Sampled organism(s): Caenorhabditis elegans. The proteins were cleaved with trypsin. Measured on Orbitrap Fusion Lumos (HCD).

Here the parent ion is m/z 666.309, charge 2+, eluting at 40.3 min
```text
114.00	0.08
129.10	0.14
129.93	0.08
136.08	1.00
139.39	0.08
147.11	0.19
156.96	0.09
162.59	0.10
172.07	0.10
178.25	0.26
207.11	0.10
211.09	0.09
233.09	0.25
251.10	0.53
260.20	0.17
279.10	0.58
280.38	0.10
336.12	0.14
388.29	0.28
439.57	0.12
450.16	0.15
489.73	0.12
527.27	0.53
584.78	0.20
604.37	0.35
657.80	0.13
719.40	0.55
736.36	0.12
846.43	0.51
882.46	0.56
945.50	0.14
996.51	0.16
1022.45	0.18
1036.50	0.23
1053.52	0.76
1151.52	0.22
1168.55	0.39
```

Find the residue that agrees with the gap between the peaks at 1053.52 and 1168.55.
The spacing comes out at 115.03. That corresponds to aspartate (D), residue mass 115.03.

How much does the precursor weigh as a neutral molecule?
It comes to 1330.603 Da, via (m/z − 1.00728) × 2.

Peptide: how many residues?
The peptide is 11 residues long.

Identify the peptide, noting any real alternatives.
YDGNYDTDKIK (almost certain, 99%)

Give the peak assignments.
147.11 is y1, 260.20 is y2, 388.29 is y3, 604.37 is y5, 719.40 is y6, 882.46 is y7, 996.51 is y8, 1053.52 is y9, 527.27 is y9 2+, 1168.55 is y10, 584.78 is y10 2+, 279.10 is b2, 336.12 is b3, 450.16 is b4, 129.10 is y1-H2O, 1036.50 is y9-NH3, 1151.52 is y10-NH3, 251.10 is a2, 657.80 is parent-NH3 2+, 172.07 is internal GN, 136.08 is immonium Y

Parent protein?
Protein disulfide-isomerase (pdi-3, G5ED07), residues 215 to 225.

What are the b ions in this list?
b2, b3 and b4.

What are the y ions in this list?
y1, y2, y3, y5, y6, y7, y8, y9 and y10.